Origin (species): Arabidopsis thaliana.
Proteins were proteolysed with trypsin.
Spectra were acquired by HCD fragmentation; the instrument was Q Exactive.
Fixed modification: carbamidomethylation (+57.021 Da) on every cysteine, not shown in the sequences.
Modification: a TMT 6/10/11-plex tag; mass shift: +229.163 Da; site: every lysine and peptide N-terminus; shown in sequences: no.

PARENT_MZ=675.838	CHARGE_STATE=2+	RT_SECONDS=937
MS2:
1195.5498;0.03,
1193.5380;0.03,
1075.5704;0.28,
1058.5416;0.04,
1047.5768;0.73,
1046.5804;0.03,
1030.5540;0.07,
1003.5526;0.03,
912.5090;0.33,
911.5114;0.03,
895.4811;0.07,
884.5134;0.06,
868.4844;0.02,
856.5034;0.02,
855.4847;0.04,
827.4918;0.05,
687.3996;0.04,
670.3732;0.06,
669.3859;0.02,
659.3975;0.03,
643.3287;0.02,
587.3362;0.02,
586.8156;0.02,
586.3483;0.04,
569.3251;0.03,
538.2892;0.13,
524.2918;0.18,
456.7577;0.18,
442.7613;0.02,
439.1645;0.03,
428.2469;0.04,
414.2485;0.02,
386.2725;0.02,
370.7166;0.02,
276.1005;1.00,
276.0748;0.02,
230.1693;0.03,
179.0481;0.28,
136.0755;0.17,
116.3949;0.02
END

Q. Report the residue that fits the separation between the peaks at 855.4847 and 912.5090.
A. gap=57.0243; residue=glycine (G); residue mass=57.0215

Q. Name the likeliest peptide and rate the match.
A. RAETPAGYPC [0.99]

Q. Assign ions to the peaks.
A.
* 179.05 = y1+
* 276.10 = y2+
* 439.16 = y3+
* 386.27 = b1+
* 586.35 = b3+
* 687.40 = b4+
* 855.48 = b6+
* 428.25 = b6++
* 912.51 = b7+
* 456.76 = b7++
* 1075.57 = b8+
* 538.29 = b8++
* 586.82 = b9++
* 569.33 = b3-NH3+
* 669.39 = b4-H2O+
* 670.37 = b4-NH3+
* 895.48 = b7-NH3+
* 1058.54 = b8-NH3+
* 659.40 = a4+
* 827.49 = a6+
* 884.51 = a7+
* 1047.58 = a8+
* 136.08 = imm Y
* 230.17 = cleaved tag